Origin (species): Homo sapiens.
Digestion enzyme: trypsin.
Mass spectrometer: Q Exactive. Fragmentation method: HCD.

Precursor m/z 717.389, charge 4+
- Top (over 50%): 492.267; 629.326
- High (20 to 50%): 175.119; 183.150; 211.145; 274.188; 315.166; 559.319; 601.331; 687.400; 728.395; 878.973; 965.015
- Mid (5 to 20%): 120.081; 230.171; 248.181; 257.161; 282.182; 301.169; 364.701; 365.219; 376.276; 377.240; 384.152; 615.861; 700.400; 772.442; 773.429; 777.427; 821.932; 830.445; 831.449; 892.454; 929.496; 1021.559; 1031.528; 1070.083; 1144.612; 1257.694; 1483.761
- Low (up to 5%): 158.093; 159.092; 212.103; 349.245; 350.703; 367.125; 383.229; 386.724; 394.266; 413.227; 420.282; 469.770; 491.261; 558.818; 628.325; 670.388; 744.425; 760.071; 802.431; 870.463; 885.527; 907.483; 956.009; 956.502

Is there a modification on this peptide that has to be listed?
Yes. Modification entry: a TMT 6/10/11-plex tag on the N-terminus.

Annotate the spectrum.
492.267 is b2, 629.326 is b3, 274.188 is y2, 183.150 is PL-CO internal, 878.973 is y15++, 728.395 is b4, 315.166 is b3++, 211.145 is PL internal, 601.331 is a3, 687.400 is y11++, 175.119 is y1, 965.015 is y17++, 230.171 is cleaved tag, 282.182 is PLA internal, 1070.083 is y19++, 777.427 is y6, 700.400 is a4, 364.701 is b4++, 377.240 is b1, 1021.559 is y18++, 120.081 is imm(F), 929.496 is y16++, 830.445 is y14++, 384.152 is PNGD internal, 1144.612 is y9-NH3, 892.454 is y7, 1257.694 is y10-NH3, 1031.528 is y8-NH3, 773.429 is y13++, 821.932 is y14-NH3++, 257.161 is y2-NH3, 956.502 is y17-NH3++, 469.770 is b6++, 158.093 is y1-NH3, 413.227 is b5++, 212.103 is PN internal, 956.009 is y17-H2O++, 870.463 is y15-NH3++, 383.229 is PLAT internal, 349.245 is a1

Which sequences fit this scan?
[TMT6plex]-FDHVPLATPNGDVLIRDLNFEVR, 0.99

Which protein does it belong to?
ATP-binding cassette sub-family D member 3 (ABCD3, P28288), residues 442 to 464.